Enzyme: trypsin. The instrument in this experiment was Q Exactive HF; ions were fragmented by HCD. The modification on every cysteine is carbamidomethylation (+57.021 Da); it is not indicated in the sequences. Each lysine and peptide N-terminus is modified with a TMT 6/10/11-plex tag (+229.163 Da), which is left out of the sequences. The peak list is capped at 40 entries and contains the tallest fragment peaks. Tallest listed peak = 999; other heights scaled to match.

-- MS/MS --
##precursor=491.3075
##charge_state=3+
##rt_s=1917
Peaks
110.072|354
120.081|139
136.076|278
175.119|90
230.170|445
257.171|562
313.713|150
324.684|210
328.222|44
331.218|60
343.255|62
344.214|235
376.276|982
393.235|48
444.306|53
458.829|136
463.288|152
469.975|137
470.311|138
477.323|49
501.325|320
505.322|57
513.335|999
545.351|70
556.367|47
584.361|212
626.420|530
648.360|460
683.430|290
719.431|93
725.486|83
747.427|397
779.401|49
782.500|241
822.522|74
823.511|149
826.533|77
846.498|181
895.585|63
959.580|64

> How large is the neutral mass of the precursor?
It is 1470.901 Da, since (m/z − 1.00728) × 3 gives that value.

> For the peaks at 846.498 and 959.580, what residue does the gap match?
The two peaks differ by 113.082; this matches leucine or isoleucine (L/I), residue mass 113.084.

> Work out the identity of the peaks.
513.335 [y2], 376.276 [y1], 257.171 [y2++], 626.420 [y3], 648.360 [b4], 230.170 [intact tag], 747.427 [b5], 110.072 [immonium H], 501.325 [b3], 683.430 [b5-CH4SO], 782.500 [b6-CH4SO], 584.361 [b4-CH4SO], 846.498 [b6], 313.713 [y3++], 470.311 [precursor-CH4SO+++ M+1], 469.975 [precursor-CH4SO+++], 719.431 [a5], 725.486 [y4], 959.580 [b7], 895.585 [b7-CH4SO], 331.218 [b1], 444.306 [b2]

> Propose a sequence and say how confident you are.
1. TIGM(ox)VVIHK: 99%

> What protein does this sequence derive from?
N(4)-(Beta-N-acetylglucosaminyl)-L-asparaginase (Aga, P30919), residues 205 to 213.

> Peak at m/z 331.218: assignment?
That's b1 at m/z 331.218, in other words the first residue (T), charge 1+.

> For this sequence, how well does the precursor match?
Expected m/z 491.3072; deviation +0.6 ppm.